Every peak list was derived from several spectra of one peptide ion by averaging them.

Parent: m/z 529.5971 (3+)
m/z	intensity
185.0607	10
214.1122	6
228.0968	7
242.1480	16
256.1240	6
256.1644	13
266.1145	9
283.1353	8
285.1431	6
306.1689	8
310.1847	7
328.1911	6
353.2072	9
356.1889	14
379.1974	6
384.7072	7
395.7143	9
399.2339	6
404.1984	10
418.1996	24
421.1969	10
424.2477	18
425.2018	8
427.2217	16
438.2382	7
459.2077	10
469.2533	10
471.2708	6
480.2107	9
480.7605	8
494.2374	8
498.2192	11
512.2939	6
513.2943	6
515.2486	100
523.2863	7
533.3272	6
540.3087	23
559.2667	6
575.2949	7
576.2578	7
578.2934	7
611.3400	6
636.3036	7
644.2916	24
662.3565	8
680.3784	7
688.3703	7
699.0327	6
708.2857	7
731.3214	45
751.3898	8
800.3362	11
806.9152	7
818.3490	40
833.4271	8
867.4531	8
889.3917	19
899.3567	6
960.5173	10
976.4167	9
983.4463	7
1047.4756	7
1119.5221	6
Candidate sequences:
1) LAAAAAAASASSEPGGER (near certain)
Bond coverage: 9 of 17; Stretches of unproven order: L1-A3, G15-R18
Annotation: [(418.1996, "y4"), (515.2486, "y5"), (644.2916, "y6"), (731.3214, "y7"), (818.3490, "y8"), (889.3917, "y9"), (976.4167, "y10"), (1047.4756, "y11"), (256.1644, "b3"), (540.3087, "b7"), (611.3400, "b8"), (498.2192, "y5-NH3"), (800.3362, "y8-H2O"), (480.2107, "y10-NH3^2"), (680.3784, "b9-H2O"), (751.3898, "b10-H2O"), (214.1122, "int. AAA")]

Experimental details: Organism: Zea mays. Fragmentation = CID.